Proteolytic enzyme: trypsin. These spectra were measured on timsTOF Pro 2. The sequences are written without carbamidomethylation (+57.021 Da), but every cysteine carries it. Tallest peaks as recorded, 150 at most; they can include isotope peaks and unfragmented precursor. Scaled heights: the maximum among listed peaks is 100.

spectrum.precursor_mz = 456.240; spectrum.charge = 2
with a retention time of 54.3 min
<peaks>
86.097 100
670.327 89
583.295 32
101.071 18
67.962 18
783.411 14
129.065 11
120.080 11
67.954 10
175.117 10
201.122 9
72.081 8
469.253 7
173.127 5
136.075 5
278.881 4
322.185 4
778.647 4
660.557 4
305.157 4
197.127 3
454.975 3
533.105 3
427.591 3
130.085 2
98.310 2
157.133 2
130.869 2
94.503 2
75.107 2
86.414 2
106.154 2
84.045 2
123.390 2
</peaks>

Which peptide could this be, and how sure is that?
GALSNFFR
Estimated probability: 0.99

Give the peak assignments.
175.117: y1 +R, 322.185: y2 +F, 469.253: y3 +F, 583.295: y4 +N, 670.327: y5 +S, 783.411: y6 +L, 129.065: b2 +GA, 305.157: y2-NH3, 101.071: a2, 173.127: internal-LS-CO, 201.122: internal-LS, 86.097: imm. L/I, 120.080: imm. F

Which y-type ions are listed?
y1, y2, y3, y4, y5 and y6.

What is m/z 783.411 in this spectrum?
The identity of the m/z 783.411 peak is y6: the last 6 residues (LSNFFR), charge 1+.

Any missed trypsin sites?
None were missed.